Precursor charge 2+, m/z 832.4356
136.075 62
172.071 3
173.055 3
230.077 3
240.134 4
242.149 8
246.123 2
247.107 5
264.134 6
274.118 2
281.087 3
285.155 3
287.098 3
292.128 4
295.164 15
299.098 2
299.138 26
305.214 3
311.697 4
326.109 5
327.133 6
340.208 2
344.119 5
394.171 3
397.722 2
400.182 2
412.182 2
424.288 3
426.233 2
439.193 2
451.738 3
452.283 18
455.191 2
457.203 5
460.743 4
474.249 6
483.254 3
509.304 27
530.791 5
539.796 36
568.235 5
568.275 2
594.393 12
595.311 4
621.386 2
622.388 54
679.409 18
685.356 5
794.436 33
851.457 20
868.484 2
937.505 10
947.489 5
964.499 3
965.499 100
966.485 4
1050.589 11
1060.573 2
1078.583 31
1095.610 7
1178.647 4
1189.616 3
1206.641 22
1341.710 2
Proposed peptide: [TMTpro]-FGIGDGNLQYYL - 99%
Molecular formula: C72[13C]7H115N15[15N]2O22 | Backbone bonds with an ion: 10 of 11 | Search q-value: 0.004 | Measured neutral mass: 1662.857 Da | Order taken from the database: Y11-L12
Peaks accounted for: y2+ 295.164 | b1+ 452.283 | b2+ 509.304 | b3+ 622.388 | b4+ 679.409 | b5+ 794.436 | b6+ 851.457 | b7+ 965.499 | b8+ 1078.583 | b9+ 1206.641 | y4-H2O+ 568.275 | b7-H2O+ 947.489 | b8-H2O+ 1060.573 | b9-NH3+ 1189.616 | a1+ 424.288 | a3+ 594.393 | a7+ 937.505 | a8+ 1050.589 | a9+ 1178.647 | internal-GN 172.071 | internal-GD 173.055 | internal-GDG 230.077 | internal-LQ 242.149 | internal-QY-CO 264.134 | internal-GNL 285.155 | internal-DGN 287.098 | internal-QY 292.128 | internal-YY-CO 299.138 | internal-YY 327.133 | internal-GDGN 344.119 | internal-DGNL 400.182 | internal-QYY 455.191 | immonium Y 136.075 | intact tag 305.214

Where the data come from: Organism of origin: Homo sapiens. Recorded for this sample: strain: SK-N-BE(2)C; material: cells; medium: DMEM with 10% fetal bovine serum; mixed conditions: Regorafenib vs DMSO vehicle, DHODH shRNA knockdown vs LacZ control; fraction: fraction 7. The peptides come from proteins digested with trypsin. Spectra were recorded on Orbitrap Fusion Lumos using HCD fragmentation.